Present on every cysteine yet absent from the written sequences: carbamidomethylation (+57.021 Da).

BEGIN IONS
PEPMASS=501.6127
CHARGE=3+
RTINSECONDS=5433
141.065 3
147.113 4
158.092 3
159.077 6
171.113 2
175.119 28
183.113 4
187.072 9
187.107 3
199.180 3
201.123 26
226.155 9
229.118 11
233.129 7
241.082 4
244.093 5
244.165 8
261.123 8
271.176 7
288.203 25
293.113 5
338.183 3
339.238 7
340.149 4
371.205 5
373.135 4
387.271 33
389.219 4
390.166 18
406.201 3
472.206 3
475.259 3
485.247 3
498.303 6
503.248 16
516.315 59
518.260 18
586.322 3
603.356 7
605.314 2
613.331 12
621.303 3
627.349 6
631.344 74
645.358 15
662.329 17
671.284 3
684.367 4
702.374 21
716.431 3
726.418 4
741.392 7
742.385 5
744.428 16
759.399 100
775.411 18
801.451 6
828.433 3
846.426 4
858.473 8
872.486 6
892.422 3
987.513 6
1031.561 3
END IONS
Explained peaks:
| m/z | ion |
|---|---|
| 175.119 | y1+ |
| 288.203 | y2+ |
| 387.271 | y3+ |
| 516.315 | y4+ |
| 645.358 | y5+ |
| 702.374 | y6+ |
| 759.399 | y7+ |
| 872.486 | y8+ |
| 226.155 | b2+ |
| 389.219 | b3+ |
| 518.260 | b4+ |
| 631.344 | b5+ |
| 744.428 | b6+ |
| 801.451 | b7+ |
| 858.473 | b8+ |
| 987.513 | b9+ |
| 158.092 | y1-NH3+ |
| 271.176 | y2-NH3+ |
| 498.303 | y4-H2O+ |
| 627.349 | y5-H2O+ |
| 684.367 | y6-H2O+ |
| 741.392 | y7-H2O+ |
| 371.205 | b3-H2O+ |
| 613.331 | b5-H2O+ |
| 726.418 | b6-H2O+ |
| 716.431 | a6+ |
| 159.077 | int. GE-CO |
| 171.113 | int. LG |
| 187.072 | int. GE |
| 201.123 | int. EV-CO |
| 229.118 | int. EV |
| 233.129 | int. PY-CO |
| 244.093 | int. GGE |
| 261.123 | int. PY |
| 293.113 | int. YE |
| 373.135 | int. GGEE |
| 390.166 | int. PYE |
| 503.248 | int. PYEL |
Proposed peptide: KPYELLGGEEVLR, probability 0.99
PTMs: none; Molecular formula: C68H111N17O21; Theoretical neutral mass: 1501.8140 Da; Precursor mass error: +1.5 ppm; Intensity explained: 83%; Bonds covered: 11 of 12; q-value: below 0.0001; Source protein: Putative globin (Bd2638, Q6MJX8); Organism: Bdellovibrio bacteriovorus; Measured neutral mass: 1501.816 Da; Order taken from the database: K1-P2

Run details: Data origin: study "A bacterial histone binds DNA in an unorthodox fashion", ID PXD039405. Experimental condition: organism: Bdellovibrio bacteriovorus; material: cells; extract: whole cell extract; method: Q Exactive, HCD, 120 min gradient. The sample was digested using trypsin. MS2 fragmentation method: HCD.